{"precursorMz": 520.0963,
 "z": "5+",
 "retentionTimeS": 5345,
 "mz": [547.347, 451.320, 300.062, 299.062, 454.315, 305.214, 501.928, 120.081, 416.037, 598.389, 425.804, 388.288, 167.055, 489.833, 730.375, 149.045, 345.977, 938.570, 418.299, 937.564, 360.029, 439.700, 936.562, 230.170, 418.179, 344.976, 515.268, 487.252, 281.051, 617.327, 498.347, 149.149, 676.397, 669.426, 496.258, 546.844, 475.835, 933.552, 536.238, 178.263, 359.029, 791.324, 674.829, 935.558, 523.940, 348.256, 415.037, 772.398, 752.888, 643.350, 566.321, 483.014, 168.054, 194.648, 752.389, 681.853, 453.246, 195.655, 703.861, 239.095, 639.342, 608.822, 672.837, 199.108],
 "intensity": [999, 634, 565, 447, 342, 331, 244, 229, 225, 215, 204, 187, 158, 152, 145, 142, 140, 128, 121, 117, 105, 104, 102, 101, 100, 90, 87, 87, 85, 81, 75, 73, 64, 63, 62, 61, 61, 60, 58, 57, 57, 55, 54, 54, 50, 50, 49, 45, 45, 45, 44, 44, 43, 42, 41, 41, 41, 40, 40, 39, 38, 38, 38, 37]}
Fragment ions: 451.320 is y1+ +K(tmtpro) | 598.389 is y2+ +F | 669.426 is y3+ +A | 639.342 is y8++ | 703.861 is y9++ +E | 752.389 is y10++ +P | 418.299 is b1+ +(tmtpro)-L | 425.804 is b2++ +K(tmtpro) | 454.315 is b3++ +G | 489.833 is b4++ +A | 547.347 is b5++ +D | 546.844 is y7-H2O++ | 676.397 is int(K(tmtpro)GAD) | 120.081 is imm F | 305.214 is intact tag | 752.888 is y10++ 13C
Top hit: (tmtpro)-LK(tmtpro)GADPEETILNAFK(tmtpro) and a calcium ion in place of two protons (+37.947 Da), position not fixed by the fragments (90%)
Protein match: Myosin regulatory light chain 2, ventricular/cardiac muscle isoform (Myl2, P51667) | Location: 90-104 | Observed mass: 2595.445 Da

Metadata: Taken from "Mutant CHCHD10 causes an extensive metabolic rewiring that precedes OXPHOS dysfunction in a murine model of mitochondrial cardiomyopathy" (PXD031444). Origin (species): Mus musculus. Recorded for this sample: material: heart. Digested with trypsin. Mass spectrometer Orbitrap Fusion Lumos, fragmentation HCD.